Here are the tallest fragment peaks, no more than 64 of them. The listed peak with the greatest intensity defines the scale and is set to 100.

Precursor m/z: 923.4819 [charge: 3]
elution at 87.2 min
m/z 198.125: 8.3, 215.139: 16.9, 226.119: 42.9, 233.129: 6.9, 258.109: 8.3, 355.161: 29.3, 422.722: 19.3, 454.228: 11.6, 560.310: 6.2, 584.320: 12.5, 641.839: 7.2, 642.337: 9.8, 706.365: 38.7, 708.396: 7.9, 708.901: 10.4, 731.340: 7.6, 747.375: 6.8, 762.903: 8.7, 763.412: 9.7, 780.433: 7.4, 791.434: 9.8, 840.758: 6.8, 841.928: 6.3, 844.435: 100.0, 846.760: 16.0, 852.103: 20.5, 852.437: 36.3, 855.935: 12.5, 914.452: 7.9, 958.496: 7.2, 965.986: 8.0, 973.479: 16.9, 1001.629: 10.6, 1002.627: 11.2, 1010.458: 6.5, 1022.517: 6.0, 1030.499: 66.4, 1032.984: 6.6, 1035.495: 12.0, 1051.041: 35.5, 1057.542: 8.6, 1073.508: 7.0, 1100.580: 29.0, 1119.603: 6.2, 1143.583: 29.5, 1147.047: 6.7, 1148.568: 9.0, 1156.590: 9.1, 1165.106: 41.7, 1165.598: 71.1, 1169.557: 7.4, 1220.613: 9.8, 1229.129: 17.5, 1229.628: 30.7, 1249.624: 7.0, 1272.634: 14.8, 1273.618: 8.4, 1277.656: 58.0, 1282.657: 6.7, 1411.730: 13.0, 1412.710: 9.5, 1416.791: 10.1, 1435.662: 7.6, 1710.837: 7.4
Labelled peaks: 584.320 is y4; 747.375 is y5 +Y; 844.435 is y6 +P; 422.722 is y6^2+; 973.479 is y7 +E; 1030.499 is y8 +G; 1143.583 is y9 +L; 1272.634 is y10 +E; 965.986 is y15^2+; 1022.517 is y16^2+ +L; 1051.041 is y17^2+ +G; 1100.580 is y18^2+ +V; 1165.106 is y19^2+ +E; 1229.129 is y20^2+ +Q; 1277.656 is y21^2+ +P; 852.103 is y21^3+; 215.139 is b2 +LT; 1156.590 is y19-NH3^2+; 1220.613 is y20-NH3^2+; 198.125 is int. PQ-CO; 226.119 is int. PQ; 258.109 is int. QE; 355.161 is int. PQE; 454.228 is int. PQEV; 852.437 is y21^3+ 13C; 1165.598 is y19^2+ 13C; 1229.628 is y20^2+ 13C
Possible identities:
1. LTPQEVGLRPELYELGEPYFYVR - very high
Modified residues: none
Elemental formula: C130H194N30O37
Calculated mass: 2767.4221 Da
Precursor mass error: +0.6 ppm
Protein: Uncharacterized protein (Esi_0035_0114, D7FYW2)
Location: 189-211
Order not fixed by the main ion series: L1-T2, R9-Y13, F20-R23

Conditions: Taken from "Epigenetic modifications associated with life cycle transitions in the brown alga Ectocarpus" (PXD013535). This one is from Ectocarpus siliculosus. The proteins had been digested by trypsin. Peptides were fragmented with HCD and the spectra were recorded on Q Exactive HF-X.